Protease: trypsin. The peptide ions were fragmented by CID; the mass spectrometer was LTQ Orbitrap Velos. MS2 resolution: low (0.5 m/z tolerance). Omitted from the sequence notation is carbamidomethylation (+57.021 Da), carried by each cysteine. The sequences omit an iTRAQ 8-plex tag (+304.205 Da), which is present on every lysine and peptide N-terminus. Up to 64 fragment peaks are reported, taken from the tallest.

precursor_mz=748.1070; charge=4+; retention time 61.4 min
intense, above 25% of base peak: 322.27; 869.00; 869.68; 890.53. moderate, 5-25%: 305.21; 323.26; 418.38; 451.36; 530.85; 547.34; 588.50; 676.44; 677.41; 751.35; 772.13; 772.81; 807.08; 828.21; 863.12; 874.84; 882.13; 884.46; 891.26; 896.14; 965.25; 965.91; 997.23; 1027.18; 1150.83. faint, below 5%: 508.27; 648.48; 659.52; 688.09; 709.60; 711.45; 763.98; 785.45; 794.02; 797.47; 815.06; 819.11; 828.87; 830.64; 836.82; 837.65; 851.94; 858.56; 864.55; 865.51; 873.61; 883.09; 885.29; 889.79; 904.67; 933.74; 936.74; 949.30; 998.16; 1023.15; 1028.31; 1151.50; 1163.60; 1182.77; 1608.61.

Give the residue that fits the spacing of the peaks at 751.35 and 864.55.
The match is leucine or isoleucine (L/I): gap 113.20, residue mass 113.08.

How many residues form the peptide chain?
23 residues in total.

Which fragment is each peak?
y_2 = 322.27, y_4 = 508.27, y_6 = 751.35, y_7 = 864.55, y_14++ = 836.82, y_17++ = 965.25, y_18++ = 1023.15, b_1 = 418.38, b_2 = 547.34, b_3 = 676.44, b_6++ = 530.85, b_13++ = 882.13, b_21+++ = 890.53, y_2-NH3 = 305.21, a_3 = 648.48, b_3 iso1 = 677.41

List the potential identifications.
LEELRDGAESSRDSM(ox)EINEADFR
P(correct): 99%
Other possibilities: n/a

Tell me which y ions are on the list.
y2, y4, y6, y7, y14, y17 and y18.

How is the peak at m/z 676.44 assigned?
At m/z 676.44: b_3, corresponding to the first 3 residues (LEE), charge 1+.